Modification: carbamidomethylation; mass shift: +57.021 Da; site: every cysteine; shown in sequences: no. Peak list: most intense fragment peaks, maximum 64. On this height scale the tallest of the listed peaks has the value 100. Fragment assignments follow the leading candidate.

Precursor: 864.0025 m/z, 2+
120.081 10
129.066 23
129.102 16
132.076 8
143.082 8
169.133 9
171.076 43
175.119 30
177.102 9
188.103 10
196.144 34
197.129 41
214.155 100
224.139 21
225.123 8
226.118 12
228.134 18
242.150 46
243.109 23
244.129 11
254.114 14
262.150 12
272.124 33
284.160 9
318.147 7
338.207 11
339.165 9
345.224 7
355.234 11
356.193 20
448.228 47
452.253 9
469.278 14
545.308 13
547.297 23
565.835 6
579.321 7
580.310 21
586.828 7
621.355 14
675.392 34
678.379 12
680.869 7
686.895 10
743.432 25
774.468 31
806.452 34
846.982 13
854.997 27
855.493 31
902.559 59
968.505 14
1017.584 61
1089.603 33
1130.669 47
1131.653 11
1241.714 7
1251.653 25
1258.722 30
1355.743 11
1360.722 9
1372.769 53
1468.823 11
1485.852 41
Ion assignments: 175.119 (y_1+), 262.150 (y_2+), 448.228 (y_3+), 547.297 (y_4+), 675.392 (y_5+), 774.468 (y_6+), 902.559 (y_7+), 1017.584 (y_8+), 1130.669 (y_9+), 565.835 (y_9++), 1258.722 (y_10+), 1372.769 (y_11+), 686.895 (y_11++), 1485.852 (y_12+), 743.432 (y_12++), 242.150 (b_2+), 355.234 (b_3+), 469.278 (b_4+), 1241.714 (y_10-NH3+), 621.355 (y_10-NH3++), 1355.743 (y_11-NH3+), 678.379 (y_11-NH3++), 1468.823 (y_12-NH3+), 224.139 (b_2-H2O+), 225.123 (b_2-NH3+), 338.207 (b_3-NH3+), 452.253 (b_4-NH3+), 579.321 (b_5-H2O+), 580.310 (b_5-NH3+), 214.155 (a_2+), 854.997 (p-H2O++), 855.493 (p-NH3++), 228.134 (int. LN), 243.109 (int. NQ), 244.129 (int. DK), 356.193 (int. LNQ)
Rank 1: QILNQIDKVKVWSR, 99%
Mass error: +0.8 ppm
Share of listed intensity explained: 67%
Bond coverage: 12 of 13
Precursor neutral mass: 1725.990 Da
Stretches of unproven order: Q1-I2

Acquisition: organism=Rattus rattus. Recorded for this sample: material: limb bone; extract: acid-insoluble guanidine hydrochloride extract. Protease: trypsin. Instrument for these spectra: Q Exactive HF.